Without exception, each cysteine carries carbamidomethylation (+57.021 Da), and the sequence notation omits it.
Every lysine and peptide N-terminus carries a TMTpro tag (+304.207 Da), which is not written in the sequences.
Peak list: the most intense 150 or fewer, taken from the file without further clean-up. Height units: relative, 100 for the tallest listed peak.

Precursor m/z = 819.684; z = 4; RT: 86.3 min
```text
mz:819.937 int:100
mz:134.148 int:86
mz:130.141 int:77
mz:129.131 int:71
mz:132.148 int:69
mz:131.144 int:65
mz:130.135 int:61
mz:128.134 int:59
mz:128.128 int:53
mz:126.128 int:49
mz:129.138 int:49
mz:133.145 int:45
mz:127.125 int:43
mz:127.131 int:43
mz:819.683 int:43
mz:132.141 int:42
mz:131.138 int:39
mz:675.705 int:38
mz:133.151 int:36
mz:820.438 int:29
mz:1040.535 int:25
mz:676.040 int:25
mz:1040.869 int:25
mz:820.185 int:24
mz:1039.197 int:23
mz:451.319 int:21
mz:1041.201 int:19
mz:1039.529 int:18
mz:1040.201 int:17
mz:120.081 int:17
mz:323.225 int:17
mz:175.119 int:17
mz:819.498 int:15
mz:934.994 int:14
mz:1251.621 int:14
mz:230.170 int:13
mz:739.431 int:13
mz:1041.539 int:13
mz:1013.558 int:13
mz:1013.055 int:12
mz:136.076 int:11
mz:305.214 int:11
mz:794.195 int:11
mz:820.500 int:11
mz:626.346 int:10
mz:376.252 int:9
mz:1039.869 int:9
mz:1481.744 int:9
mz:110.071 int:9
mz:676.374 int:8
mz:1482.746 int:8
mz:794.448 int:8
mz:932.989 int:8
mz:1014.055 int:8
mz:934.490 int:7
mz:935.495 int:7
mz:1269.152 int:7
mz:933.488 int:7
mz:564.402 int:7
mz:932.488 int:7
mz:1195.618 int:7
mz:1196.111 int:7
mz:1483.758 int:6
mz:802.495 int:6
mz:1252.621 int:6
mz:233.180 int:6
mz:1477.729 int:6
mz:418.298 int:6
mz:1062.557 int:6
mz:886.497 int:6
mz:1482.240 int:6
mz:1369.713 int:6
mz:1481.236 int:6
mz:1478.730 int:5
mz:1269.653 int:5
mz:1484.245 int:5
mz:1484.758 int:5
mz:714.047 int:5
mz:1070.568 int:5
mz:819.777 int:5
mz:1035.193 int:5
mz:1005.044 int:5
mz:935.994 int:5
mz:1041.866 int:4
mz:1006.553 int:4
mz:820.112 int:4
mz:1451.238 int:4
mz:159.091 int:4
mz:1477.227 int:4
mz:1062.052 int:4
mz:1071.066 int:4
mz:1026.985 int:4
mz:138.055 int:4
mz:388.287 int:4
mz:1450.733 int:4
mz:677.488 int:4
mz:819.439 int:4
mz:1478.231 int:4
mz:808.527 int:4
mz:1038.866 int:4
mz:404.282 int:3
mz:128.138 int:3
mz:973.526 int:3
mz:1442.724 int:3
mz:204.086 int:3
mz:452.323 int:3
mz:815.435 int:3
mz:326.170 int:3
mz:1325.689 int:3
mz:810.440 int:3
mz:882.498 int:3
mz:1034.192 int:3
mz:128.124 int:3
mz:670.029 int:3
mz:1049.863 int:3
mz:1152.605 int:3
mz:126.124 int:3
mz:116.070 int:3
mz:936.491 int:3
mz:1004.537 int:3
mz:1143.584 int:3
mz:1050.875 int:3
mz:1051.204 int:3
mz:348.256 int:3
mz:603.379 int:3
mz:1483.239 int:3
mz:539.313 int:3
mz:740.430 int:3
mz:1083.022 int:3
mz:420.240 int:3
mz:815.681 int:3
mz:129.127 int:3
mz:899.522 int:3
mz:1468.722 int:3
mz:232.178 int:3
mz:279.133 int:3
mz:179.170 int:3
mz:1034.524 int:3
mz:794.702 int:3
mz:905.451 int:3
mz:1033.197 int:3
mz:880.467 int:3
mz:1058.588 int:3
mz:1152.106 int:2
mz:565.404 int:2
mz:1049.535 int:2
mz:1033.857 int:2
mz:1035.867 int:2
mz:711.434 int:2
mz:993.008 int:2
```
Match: AYSLFSYN(deam)TQGRDNELLVYKER [0.95]
Calculated monoisotopic mass: 3274.7119 Da
Matched intensity: 72%
Backbone bonds with an ion: 11 of 21
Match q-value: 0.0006
Taxon: Homo sapiens
Order not fixed by the main ion series: T9-L16, L17-V18, Y19-E21
Fragment assignments: F immonium 120.08; tag reporter 126.12; tag reporter 126.13; tag reporter 127.13; tag reporter 127.13; tag reporter 128.12; tag reporter 128.13; tag reporter 128.13; tag reporter 128.14; tag reporter 129.13; tag reporter 129.13; tag reporter 129.14; tag reporter 130.14; tag reporter 130.14; tag reporter 131.14; tag reporter 131.14; tag reporter 132.14; tag reporter 132.15; tag reporter 133.15; tag reporter 133.15; tag reporter 134.15; Y immonium 136.08; y1 175.12; intact tag 305.21; a1 348.26; b1 376.25; b2 539.31; b3 626.35; y14(3+) 675.71; y14(3+)+i 676.04; y14(3+)+2i 676.37; a4 711.43; y15(3+) 714.05; b4 739.43; b4+i 740.43; internal LVYK 808.53; prec-NH3(4+) 815.44; prec-NH3(4+)+i 815.68; prec(4+) 819.68; prec(4+)+i 819.94; prec(4+)+2i 820.19; prec(4+)+3i 820.44; y4-NH3 882.50; b5 886.50; y4 899.52; b6 973.53; y14-NH3(2+) 1004.54; y14-NH3(2+)+i 1005.04; y14(2+) 1013.06; y14(2+)+i 1013.56; y14(2+)+2i 1014.06; y15-NH3(2+) 1062.05; y15-NH3(2+)+i 1062.56; y15(2+) 1070.57; y15(2+)+i 1071.07; b16(2+) 1083.02; y16-NH3(2+) 1143.58; y16(2+) 1152.11; y16(2+)+i 1152.61; y17(2+) 1195.62; y17(2+)+i 1196.11; b8 1251.62; b8+i 1252.62; y18(2+) 1269.15; y18(2+)+i 1269.65; y19(2+) 1325.69; y21(2+) 1450.73; y21(2+)+i 1451.24

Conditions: The specimen is from Homo sapiens. Digestion protease: trypsin. Precursors were fragmented using HCD; instrument: Orbitrap Exploris 480.